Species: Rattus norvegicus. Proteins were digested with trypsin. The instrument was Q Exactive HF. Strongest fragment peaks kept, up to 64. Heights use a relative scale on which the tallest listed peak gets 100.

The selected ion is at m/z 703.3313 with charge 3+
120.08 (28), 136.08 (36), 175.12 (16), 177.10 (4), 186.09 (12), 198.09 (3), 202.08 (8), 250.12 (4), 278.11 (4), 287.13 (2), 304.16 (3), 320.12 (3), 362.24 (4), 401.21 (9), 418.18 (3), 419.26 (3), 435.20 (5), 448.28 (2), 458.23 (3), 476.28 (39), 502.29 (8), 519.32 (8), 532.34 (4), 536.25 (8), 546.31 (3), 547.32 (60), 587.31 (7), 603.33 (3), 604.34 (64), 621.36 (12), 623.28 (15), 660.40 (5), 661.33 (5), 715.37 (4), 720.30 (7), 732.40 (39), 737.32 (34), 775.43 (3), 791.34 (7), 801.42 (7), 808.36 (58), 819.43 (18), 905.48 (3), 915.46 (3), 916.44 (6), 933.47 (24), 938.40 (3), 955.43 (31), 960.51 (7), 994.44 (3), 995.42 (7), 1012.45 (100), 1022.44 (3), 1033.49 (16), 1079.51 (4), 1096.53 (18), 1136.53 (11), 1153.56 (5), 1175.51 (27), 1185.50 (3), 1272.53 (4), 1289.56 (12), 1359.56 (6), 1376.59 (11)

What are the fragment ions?
m/z 1012.45: y9
m/z 604.34: b4
m/z 547.32: b3
m/z 808.36: y7
m/z 732.40: b5
m/z 476.28: b2
m/z 136.08: Y immonium
m/z 737.32: y6
m/z 955.43: y8
m/z 120.08: F immonium
m/z 1175.51: y10
m/z 933.47: b7
m/z 1096.53: b8
m/z 819.43: b6
m/z 175.12: y1
m/z 623.28: y5
m/z 1289.56: y11
m/z 186.09: internal NA
m/z 1136.53: b9-NH3
m/z 1376.59: y12
m/z 519.32: a3
m/z 536.25: y4
m/z 202.08: internal SN
m/z 995.42: y9-NH3
m/z 587.31: b4-NH3
m/z 791.34: y7-NH3
m/z 720.30: y6-NH3
m/z 801.42: b6-H2O
m/z 916.44: b7-NH3
m/z 1359.56: y12-NH3
m/z 1153.56: b9
m/z 435.20: y3
m/z 715.37: b5-NH3
m/z 362.24: b1
m/z 250.12: internal NY-CO
m/z 1272.53: y11-NH3
m/z 1079.51: b8-NH3
m/z 278.11: internal NY
m/z 304.16: y2
m/z 418.18: y3-NH3
m/z 905.48: a7
m/z 994.44: y9-H2O
m/z 938.40: y8-NH3
m/z 915.46: b7-H2O
m/z 287.13: y2-NH3
m/z 448.28: a2

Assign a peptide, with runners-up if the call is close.
1. [+304.2071]-GNAGQSNYGFANSTMER, probability 99%

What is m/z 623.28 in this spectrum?
The peak at m/z 623.28 comes from y5, that is, the last 5 residues (STMER), charge 1+.

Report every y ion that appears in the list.
y1, y2, y3, y4, y5, y6, y7, y8, y9, y10, y11 and y12.

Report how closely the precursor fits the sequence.
Using the theoretical m/z of 703.3311, one obtains an error of +0.3 ppm.

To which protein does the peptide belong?
Fatty acid synthase (Fasn, P12785), residues 2021 to 2037.